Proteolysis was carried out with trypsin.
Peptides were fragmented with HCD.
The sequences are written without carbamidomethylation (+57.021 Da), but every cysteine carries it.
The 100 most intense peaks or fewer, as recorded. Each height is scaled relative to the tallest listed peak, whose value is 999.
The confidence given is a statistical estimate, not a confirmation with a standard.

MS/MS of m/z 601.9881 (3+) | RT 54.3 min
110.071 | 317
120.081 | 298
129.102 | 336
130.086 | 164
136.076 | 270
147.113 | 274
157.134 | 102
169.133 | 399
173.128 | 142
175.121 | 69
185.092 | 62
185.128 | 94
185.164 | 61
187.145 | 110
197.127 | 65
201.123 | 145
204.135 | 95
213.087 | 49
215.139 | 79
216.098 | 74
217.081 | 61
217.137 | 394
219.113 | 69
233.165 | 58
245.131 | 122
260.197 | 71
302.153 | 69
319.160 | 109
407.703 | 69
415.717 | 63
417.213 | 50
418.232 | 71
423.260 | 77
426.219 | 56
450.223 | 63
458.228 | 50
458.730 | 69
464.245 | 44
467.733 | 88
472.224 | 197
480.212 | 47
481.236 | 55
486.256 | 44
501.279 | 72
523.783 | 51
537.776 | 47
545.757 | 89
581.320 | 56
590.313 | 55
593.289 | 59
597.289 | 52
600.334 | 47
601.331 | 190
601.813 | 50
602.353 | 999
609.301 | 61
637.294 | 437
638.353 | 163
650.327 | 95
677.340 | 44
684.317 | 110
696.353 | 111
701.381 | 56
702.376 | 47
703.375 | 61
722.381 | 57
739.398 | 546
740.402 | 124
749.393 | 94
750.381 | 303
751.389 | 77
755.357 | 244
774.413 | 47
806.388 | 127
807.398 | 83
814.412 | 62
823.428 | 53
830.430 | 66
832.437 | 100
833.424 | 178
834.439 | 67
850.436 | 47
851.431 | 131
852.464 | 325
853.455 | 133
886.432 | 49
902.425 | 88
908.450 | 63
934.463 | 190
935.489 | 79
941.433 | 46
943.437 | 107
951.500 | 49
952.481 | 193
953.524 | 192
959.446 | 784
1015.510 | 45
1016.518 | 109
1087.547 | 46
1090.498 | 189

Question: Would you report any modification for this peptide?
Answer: No, nothing to report.

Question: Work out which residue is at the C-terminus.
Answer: Residue: lysine (K).

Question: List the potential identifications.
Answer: TRYSELTTLTSQYIK
Confidence: almost certain

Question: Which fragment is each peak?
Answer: 147.113 -> y1 +K, 260.197 -> y2 +I, 423.260 -> y3 +Y, 638.353 -> y5 +SQ, 739.398 -> y6 +T, 953.524 -> y8 +TL, 637.294 -> b5, 750.381 -> b6 +L, 851.431 -> b7 +T, 426.219 -> b7²⁺, 952.481 -> b8 +T, 129.102 -> y1-H2O, 130.086 -> y1-NH3, 722.381 -> y6-NH3, 418.232 -> y7-NH3²⁺, 833.424 -> b7-H2O, 417.213 -> b7-H2O²⁺, 934.463 -> b8-H2O, 467.733 -> b8-H2O²⁺, 609.301 -> a5, 823.428 -> a7, 480.212 -> int. TSQY, 136.076 -> immonium Y, 740.402 -> y6 13C, 751.389 -> b6 13C

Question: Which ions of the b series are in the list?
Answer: b5, b6, b7 and b8.

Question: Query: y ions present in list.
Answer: y1, y2, y3, y5, y6 and y8.